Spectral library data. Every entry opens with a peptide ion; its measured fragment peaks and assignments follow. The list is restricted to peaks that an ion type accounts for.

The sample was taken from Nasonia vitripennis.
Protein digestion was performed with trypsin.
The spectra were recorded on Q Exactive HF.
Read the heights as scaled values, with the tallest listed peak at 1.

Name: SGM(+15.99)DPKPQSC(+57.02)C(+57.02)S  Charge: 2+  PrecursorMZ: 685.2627
133.043/0.740 imm(C(cam))
226.156/0.343 int(PK)
248.070/0.220 y2-H2O
263.069/0.144 int(M(+15.99)D)
266.080/1.000 y2
292.095/0.104 b3
389.112/0.103 b4-H2O
407.123/0.491 b4
426.110/0.139 y3
504.177/0.133 b5
538.297/0.116 int(PKPQS)
698.331/0.165 int(PKPQSC(+57.02))
738.250/0.490 y6
857.379/0.345 b8
963.400/0.593 y8
1104.441/0.181 b10
Certainty: 99%

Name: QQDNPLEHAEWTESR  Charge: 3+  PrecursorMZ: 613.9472
159.091/0.117 imm(W)
175.118/0.308 y1
212.102/0.131 int(NP)
240.097/0.377 b2-NH3
262.150/0.383 y2
355.122/0.128 b3-NH3
468.182/0.165 b4-H2O
472.713/0.183 b8-H2O(2+)
477.241/0.297 int(PLEH)
492.240/0.299 y4
508.232/0.441 y8(2+)
572.751/0.219 y9(2+)
607.941/0.546 parent-H2O(3+)
629.297/0.119 y10(2+)
677.821/0.846 y11(2+)
678.320/1.000 y5
792.357/0.191 y13(2+)
807.361/0.718 y6
878.398/0.602 y7
1015.455/0.324 y8
1016.440/0.139 b9-NH3
1144.492/0.203 y9
Certainty: 99%

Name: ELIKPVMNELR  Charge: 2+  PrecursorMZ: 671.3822
175.119/0.045 y1
197.128/0.021 int(PV)
199.179/0.025 int(LI-CO)
215.139/0.147 a2
225.124/0.040 b2-H2O
226.154/0.084 int(KP)
227.175/0.022 int(LI)
242.186/0.141 int(IK)
243.134/0.372 b2
288.203/0.082 y2
356.219/0.043 b3
429.729/0.044 y7(2+)
485.263/0.021 y8-NH3(2+)
493.776/0.127 y8(2+)
662.378/0.113 parent-H2O(2+)
761.395/0.042 y6
841.427/0.022 y7-NH3
858.449/1.000 y7
986.546/0.153 y8
1099.621/0.052 y9
Certainty: 99%